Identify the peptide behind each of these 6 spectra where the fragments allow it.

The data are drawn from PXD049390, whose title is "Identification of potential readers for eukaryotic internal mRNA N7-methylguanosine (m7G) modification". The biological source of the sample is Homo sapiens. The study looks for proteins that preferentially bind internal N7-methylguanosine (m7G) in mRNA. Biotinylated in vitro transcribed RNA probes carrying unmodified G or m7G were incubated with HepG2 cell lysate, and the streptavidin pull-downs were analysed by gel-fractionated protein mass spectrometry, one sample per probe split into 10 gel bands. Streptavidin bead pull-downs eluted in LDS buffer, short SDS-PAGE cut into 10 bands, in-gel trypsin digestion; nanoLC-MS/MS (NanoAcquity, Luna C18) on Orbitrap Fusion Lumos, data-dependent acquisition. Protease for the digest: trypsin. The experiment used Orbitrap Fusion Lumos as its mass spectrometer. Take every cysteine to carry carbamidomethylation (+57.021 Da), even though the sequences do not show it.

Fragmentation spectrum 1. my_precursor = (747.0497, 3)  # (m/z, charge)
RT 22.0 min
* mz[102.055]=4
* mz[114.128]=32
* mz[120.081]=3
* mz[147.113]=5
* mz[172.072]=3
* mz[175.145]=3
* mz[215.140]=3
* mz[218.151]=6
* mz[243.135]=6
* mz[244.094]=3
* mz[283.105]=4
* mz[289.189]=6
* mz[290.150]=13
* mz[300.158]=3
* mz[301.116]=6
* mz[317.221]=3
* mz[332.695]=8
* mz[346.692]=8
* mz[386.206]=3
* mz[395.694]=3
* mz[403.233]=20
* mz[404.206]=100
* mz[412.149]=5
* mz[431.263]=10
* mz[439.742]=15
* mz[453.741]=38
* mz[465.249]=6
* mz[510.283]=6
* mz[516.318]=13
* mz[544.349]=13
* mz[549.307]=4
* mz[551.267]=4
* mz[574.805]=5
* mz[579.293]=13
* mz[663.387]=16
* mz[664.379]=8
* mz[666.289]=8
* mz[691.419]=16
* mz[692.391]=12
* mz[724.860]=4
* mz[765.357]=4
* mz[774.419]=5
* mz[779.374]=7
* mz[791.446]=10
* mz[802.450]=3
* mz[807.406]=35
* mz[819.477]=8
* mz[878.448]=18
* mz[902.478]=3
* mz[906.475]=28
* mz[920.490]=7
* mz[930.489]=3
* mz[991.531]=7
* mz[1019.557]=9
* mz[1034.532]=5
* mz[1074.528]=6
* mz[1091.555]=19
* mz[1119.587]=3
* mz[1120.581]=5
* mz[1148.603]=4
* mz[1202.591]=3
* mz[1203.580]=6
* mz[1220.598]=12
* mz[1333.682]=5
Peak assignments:
| m/z | ion |
|---|---|
| 147.113 | y1 +K |
| 906.475 | y7 |
| 453.741 | y7^2 |
| 1019.557 | y8 +L |
| 510.283 | y8^2 |
| 386.206 | y3-H2O |
| 102.055 | imm E |
Ranking: {"KIICM[Oxidation]GAKENGLPLEYQEK with an M+2 precursor": "less likely"}

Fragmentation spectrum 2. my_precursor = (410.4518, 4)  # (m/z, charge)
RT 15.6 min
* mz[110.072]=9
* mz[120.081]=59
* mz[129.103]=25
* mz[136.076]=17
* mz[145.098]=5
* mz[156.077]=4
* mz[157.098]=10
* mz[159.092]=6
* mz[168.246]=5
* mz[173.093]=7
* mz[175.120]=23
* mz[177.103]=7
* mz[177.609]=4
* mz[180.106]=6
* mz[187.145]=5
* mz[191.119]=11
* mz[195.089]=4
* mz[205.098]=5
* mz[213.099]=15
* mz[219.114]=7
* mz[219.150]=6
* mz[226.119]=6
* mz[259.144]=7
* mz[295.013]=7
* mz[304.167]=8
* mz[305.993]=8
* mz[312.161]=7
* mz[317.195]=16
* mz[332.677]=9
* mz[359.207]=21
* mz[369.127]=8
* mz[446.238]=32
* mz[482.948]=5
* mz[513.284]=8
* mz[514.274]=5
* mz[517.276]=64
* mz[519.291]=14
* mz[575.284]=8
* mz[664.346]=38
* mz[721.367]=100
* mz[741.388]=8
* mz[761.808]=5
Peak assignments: -
Ranking: no peptide assigned

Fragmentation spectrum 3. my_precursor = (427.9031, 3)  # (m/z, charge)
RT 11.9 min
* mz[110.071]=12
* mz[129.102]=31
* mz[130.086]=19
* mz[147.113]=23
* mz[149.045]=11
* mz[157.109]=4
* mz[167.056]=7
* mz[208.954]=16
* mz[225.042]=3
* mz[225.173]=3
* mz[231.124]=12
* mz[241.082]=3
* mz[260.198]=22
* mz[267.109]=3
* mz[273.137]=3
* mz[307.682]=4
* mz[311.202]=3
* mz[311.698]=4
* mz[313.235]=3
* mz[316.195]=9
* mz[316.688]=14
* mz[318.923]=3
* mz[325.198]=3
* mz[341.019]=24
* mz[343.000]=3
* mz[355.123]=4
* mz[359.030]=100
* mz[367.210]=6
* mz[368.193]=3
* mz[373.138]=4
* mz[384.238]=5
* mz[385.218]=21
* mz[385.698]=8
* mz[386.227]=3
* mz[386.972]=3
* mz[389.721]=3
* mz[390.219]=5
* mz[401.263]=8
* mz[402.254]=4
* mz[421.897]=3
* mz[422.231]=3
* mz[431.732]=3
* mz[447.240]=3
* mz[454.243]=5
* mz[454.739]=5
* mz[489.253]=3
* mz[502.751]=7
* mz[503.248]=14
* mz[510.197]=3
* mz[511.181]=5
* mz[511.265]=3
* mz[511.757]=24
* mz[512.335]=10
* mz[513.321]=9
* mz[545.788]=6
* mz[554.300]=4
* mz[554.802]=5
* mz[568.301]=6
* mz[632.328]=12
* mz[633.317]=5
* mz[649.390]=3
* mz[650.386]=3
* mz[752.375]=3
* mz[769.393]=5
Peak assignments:
| m/z | ion |
|---|---|
| 147.113 | y1 +K |
| 260.198 | y2 +L |
| 633.317 | y5 +EEN[Deamidated] |
| 384.238 | b3 +RLN |
| 512.335 | b4 +K |
| 649.390 | b5 +H |
| 325.198 | b5^2 |
| 389.721 | b6^2 +E |
| 454.243 | b7^2 +E |
| 511.757 | b8^2 +N[Deamidated] |
| 568.301 | b9^2 +L |
| 129.102 | y1-H2O |
| 130.086 | y1-NH3 |
| 554.300 | y9-H2O^2 |
| 367.210 | b3-NH3 |
| 316.195 | b5-H2O^2 |
| 316.688 | b5-NH3^2 |
| 502.751 | b8-H2O^2 |
| 503.248 | b8-NH3^2 |
| 421.897 | parent-H2O^3 |
| 422.231 | parent-NH3^3 |
| 511.181 | int. HEEN[Deamidated] |
| 110.071 | imm H |
| 554.802 | y9-H2O^2+i |
Ranking: {"RLNKHEEN[Deamidated]LK": "highly likely"}
Calculated monoisotopic mass: 1280.6837 Da | Error: +2.9 ppm | Matched intensity: 42% | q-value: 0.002 | From protein: Large ribosomal subunit protein uL29 (RPL35, P42766)

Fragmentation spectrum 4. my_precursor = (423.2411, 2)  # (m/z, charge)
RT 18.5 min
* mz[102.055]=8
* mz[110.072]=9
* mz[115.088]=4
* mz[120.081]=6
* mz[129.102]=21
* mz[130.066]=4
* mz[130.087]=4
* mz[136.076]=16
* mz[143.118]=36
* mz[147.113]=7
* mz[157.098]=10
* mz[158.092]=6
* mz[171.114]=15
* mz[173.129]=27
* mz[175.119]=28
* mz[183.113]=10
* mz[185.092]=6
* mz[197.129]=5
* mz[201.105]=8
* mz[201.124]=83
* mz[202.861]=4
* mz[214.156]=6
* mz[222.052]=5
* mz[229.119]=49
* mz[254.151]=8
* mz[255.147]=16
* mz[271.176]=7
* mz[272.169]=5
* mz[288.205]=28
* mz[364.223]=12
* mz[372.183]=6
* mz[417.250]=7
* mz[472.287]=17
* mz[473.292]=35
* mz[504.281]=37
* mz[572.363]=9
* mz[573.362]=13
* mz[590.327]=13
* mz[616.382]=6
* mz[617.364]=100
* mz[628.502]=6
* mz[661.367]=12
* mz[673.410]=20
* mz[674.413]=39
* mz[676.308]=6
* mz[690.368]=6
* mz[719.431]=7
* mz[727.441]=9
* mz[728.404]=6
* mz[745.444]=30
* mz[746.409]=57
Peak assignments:
| m/z | ion |
|---|---|
| 175.119 | y1 +R |
| 288.205 | y2 +L |
| 417.250 | y3 +Q[Deamidated] |
| 504.281 | y4 +S |
| 617.364 | y5 +L |
| 746.409 | y6 +E |
| 229.119 | b2 +VE |
| 158.092 | y1-NH3 |
| 271.176 | y2-NH3 |
| 728.404 | y6-H2O |
| 201.124 | a2 |
| 102.055 | imm E |
Ranking: {"VELSQ[Deamidated]LR": "almost certain"}
Calculated monoisotopic mass: 844.4654 Da | Error: +2.6 ppm | Matched intensity: 46% | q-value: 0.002

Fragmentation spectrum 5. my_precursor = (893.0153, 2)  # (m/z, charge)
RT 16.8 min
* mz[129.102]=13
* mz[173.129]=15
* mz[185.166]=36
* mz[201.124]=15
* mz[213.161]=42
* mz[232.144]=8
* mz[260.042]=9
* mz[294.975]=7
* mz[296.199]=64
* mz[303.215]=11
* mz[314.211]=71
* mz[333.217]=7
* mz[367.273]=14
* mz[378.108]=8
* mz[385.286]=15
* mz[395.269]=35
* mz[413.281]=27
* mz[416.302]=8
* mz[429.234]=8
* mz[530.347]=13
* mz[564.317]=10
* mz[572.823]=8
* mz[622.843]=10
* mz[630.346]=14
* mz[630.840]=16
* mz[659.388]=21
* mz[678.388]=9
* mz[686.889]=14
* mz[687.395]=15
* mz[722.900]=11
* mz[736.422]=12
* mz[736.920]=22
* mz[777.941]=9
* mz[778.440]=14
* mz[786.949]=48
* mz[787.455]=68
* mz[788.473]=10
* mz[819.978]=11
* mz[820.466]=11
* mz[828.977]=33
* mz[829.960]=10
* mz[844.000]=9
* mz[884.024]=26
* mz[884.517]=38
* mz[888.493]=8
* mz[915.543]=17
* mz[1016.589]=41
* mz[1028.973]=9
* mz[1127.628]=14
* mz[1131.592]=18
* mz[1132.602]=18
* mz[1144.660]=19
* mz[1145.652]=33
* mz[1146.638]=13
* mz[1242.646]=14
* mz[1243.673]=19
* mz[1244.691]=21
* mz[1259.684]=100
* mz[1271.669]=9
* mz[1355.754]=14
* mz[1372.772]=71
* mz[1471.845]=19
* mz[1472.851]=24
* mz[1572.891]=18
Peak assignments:
| m/z | ion |
|---|---|
| 303.215 | y2 +RK |
| 416.302 | y3 +L |
| 530.347 | y4 +N |
| 659.388 | y5 +E |
| 915.543 | y7 +QK |
| 1016.589 | y8 +T |
| 1144.660 | y9 +Q |
| 1259.684 | y10 +N[Deamidated] |
| 630.346 | y10^2 |
| 1372.772 | y11 +I |
| 686.889 | y11^2 |
| 1471.845 | y12 +V |
| 736.422 | y12^2 |
| 1572.891 | y13 +T |
| 786.949 | y13^2 |
| 213.161 | b2 +VL |
| 314.211 | b3 +T |
| 413.281 | b4 +V |
| 819.978 | b14^2 |
| 129.102 | y1-H2O |
| 1127.628 | y9-NH3 |
| 564.317 | y9-NH3^2 |
| 1242.646 | y10-NH3 |
| 1355.754 | y11-NH3 |
| 777.941 | y13-H2O^2 |
| 778.440 | y13-NH3^2 |
| 296.199 | b3-H2O |
| 395.269 | b4-H2O |
| 185.166 | a2 |
| 385.286 | a4 |
| 884.024 | parent-H2O^2 |
| 884.517 | parent-NH3^2 |
| 173.129 | int. TV-CO |
| 201.124 | int. TV |
| 687.395 | y11^2+i |
| 736.920 | y12^2+i |
| 787.455 | y13^2+i |
| 1472.851 | y12+i |
Ranking: {"VLTVIN[Deamidated]QTQKENLRK": "more likely than not", "VLTVINQ[Deamidated]TQKENLRK": "less likely"}
Too few site-determining ions to place the modification firmly.
From protein: Large ribosomal subunit protein uL29 (RPL35, P42766)

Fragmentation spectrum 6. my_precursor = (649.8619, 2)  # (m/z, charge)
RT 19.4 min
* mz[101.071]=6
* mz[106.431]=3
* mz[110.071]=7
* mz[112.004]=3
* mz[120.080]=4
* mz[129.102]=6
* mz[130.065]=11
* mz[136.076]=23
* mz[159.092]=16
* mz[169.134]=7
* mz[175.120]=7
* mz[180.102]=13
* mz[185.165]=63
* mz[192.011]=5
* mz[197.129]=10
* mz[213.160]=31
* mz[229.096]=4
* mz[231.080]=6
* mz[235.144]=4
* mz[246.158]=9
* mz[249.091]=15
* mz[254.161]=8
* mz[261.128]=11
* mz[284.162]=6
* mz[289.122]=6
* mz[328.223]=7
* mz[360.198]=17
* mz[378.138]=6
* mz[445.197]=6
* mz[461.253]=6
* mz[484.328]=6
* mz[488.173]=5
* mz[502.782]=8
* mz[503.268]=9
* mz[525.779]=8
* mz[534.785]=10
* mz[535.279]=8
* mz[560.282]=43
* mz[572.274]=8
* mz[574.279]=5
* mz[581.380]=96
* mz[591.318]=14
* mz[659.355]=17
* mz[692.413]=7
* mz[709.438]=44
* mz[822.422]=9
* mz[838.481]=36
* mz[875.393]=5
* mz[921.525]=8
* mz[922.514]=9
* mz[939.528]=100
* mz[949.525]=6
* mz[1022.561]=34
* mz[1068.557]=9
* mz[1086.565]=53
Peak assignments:
| m/z | ion |
|---|---|
| 328.223 | y3 +PVL |
| 484.328 | y4 +R |
| 581.380 | y5 +P |
| 709.438 | y6 +Q |
| 838.481 | y7 +Q[Deamidated] |
| 939.528 | y8 +T |
| 1086.565 | y9 +M[Oxidation] |
| 213.160 | b2 +VL |
| 360.198 | b3 +M[Oxidation] |
| 1068.557 | b9 |
| 534.785 | b9^2 |
| 692.413 | y6-NH3 |
| 921.525 | y8-H2O |
| 1022.561 | y9-CH4SO |
| 591.318 | y10-H2O^2 |
| 572.274 | b5-H2O |
| 525.779 | b9-H2O^2 |
| 185.165 | a2 |
| 169.134 | int. PV-CO |
| 197.129 | int. PV |
| 231.080 | int. M[Oxidation]T-H2O |
| 249.091 | int. M[Oxidation]T |
| 254.161 | int. PR |
| 261.128 | int. LM[Oxidation] |
| 101.071 | imm Q |
Ranking: {"VLM[Oxidation]TQ[Deamidated]QPRPVL": "almost certain"}
Calculated monoisotopic mass: 1297.7064 Da | Error: +2.2 ppm | Matched intensity: 70% | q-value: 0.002 | From protein: H/ACA ribonucleoprotein complex subunit 3 (NOP10, Q9NPE3)